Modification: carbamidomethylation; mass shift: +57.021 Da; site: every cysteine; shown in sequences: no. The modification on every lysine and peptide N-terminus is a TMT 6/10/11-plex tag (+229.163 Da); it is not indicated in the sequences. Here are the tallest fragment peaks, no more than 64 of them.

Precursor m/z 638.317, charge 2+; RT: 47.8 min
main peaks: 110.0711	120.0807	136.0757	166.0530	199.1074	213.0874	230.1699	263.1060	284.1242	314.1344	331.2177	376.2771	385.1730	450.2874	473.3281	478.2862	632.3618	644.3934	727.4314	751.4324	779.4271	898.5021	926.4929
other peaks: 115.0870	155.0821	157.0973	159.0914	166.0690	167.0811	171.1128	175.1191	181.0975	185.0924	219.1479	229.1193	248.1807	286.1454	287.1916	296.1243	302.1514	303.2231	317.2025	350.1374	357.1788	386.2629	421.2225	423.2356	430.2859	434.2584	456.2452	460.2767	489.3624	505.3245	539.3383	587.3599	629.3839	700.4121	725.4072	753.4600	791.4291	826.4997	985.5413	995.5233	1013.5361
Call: TFPGFFSPM[+15.9949]
Conf.: firm
Close rivals: -
Chemical formula: C59[13C]4H87N10[15N]O15S; Share of listed intensity explained: 61%; Bonds covered: 7 of 8; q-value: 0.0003; Taxon: Homo sapiens; Observed mass: 1274.619 Da
Fragment annotation:
| m/z | ion |
|---|---|
| 120.0807 | imm(F) |
| 155.0821 | internal PG |
| 157.0973 | internal SP-CO |
| 166.0530 | y(1) |
| 167.0811 | internal SP-H2O |
| 185.0924 | internal SP |
| 199.1074 | y(2)-CH4SO |
| 230.1699 | intact tag |
| 263.1060 | y(2) |
| 302.1514 | internal FPG |
| 303.2231 | a(1) |
| 331.2177 | b(1) |
| 350.1374 | y(3) |
| 450.2874 | a(2) |
| 460.2767 | b(2)-H2O |
| 478.2862 | b(2) |
| 632.3618 | b(4) |
| 751.4324 | a(5) |
| 779.4271 | b(5) |
| 898.5021 | a(6) |
| 926.4929 | b(6) |
| 995.5233 | b(7)-H2O |
| 1013.5361 | b(7) |

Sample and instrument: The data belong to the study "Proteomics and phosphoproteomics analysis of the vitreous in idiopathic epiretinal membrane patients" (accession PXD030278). The sample is from Homo sapiens. The proteins underwent trypsin digestion. The mass spectrometer used was Orbitrap Exploris 480, with HCD as the fragmentation method.